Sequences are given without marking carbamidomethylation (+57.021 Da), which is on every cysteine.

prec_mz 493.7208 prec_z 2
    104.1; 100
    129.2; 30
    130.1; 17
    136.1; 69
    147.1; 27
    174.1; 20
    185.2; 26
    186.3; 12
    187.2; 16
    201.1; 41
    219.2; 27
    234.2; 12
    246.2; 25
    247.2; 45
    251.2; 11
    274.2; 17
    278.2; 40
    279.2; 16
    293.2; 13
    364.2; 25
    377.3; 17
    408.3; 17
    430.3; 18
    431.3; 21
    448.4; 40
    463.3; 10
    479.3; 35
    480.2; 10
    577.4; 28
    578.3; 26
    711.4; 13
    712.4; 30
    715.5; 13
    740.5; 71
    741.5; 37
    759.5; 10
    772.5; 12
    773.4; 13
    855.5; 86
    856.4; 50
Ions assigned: 147.1 (y(1) +K), 278.2 (y(2) +M), 377.3 (y(3) +V), 448.4 (y(4) +A), 577.4 (y(5) +E), 740.5 (y(6) +Y), 855.5 (y(7) +D), 247.2 (b(2) +MD), 129.2 (y(1)-H2O), 430.3 (y(4)-H2O), 431.3 (y(4)-NH3), 219.2 (a(2)), 136.1 (imm. Y), 741.5 (y(6) isotope), 856.4 (y(7) isotope)
Proposed peptide: MDYEAVMK [0.99]
Modifications: none; Calculated monoisotopic mass: 985.4249 Da; Share of listed intensity explained: 53%

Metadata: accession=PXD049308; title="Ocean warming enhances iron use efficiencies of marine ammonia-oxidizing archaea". The biological source of the sample is Nitrosopumilus maritimus SCM1. Conditions of this sample: strain: SCM1; material: whole cells; medium: trace metal clean medium with 1 mM ammonia. The enzyme used for digestion was trypsin. Spectrometer: Orbitrap Fusion. MS2 resolution: low (0.5 m/z tolerance).